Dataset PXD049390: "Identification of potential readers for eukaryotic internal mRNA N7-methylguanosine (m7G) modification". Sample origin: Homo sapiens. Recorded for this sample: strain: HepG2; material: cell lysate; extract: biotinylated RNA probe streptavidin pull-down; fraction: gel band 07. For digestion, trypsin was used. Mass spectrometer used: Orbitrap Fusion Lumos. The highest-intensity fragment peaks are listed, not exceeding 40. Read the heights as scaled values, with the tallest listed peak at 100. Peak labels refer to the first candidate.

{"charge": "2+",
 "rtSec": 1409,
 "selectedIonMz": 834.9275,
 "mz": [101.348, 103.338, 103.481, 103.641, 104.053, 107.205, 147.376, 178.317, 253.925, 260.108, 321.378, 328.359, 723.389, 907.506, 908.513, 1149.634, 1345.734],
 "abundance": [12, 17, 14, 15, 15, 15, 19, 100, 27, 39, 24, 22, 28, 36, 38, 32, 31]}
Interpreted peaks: {"723.389": "y6", "907.506": "y8", "1149.634": "y10", "260.108": "b2", "104.053": "M immonium", "908.513": "y8+i"}
Candidate: MQLM[Oxidation]ELAILNGTYR
ID confidence: 0.90
Mods: oxidation on M4
Elemental formula: C72H121N19O22S2
Precursor error: +1.8 ppm
Intensity explained: 39%
Bonds covered: 4 of 13
From protein: KH domain-containing RNA-binding protein QKI (QKI, Q96PU8)
Protein positions: 192-205
Species: Homo sapiens
Neutral mass: 1667.840 Da